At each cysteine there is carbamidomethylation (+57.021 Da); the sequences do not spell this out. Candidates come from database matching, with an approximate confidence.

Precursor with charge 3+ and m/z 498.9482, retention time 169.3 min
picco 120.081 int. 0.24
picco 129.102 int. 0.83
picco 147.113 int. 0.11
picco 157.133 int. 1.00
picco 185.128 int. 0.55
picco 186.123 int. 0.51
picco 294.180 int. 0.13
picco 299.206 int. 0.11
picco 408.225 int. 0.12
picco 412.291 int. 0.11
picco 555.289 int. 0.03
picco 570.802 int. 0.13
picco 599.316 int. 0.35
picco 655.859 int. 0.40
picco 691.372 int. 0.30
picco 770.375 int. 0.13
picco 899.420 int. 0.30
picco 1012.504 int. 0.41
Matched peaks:
* 147.11 = y1 +K
* 294.18 = y2 +F
* 408.23 = y3 +N
* 555.29 = y4 +F
* 770.38 = y6 +NT
* 899.42 = y7 +E
* 1012.50 = y8 +L
* 570.80 = y9^2+ +K
* 599.32 = y10^2+ +G
* 655.86 = y11^2+ +L
* 691.37 = y12^2+ +A
* 185.13 = b2 +LA
* 129.10 = y1-H2O
* 157.13 = a2
* 186.12 = int GK
* 299.21 = int LGK
* 412.29 = int LGKL
* 120.08 = Imm-F
Possible identities:
1) LALGKLENTFNFK: 99%
Elemental formula: C70H111N17O19
Precursor error: -1.0 ppm
Explained intensity: 100%
Cleavages seen: 11 of 12
Taxon: Pseudomonas putida
Measured neutral mass: 1493.823 Da
Residues whose order the peaks leave open: N8-T9

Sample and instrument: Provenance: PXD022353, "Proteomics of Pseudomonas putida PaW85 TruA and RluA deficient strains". Origin (species): Pseudomonas putida KT2440. Conditions of this sample: strain: PaW85 (KT2440 isogenic); material: whole cells; genotype: truA deletion; medium: M9 glucose + casamino acids; time: mid-log phase. The protease used was trypsin. Instrument used: LTQ Orbitrap XL.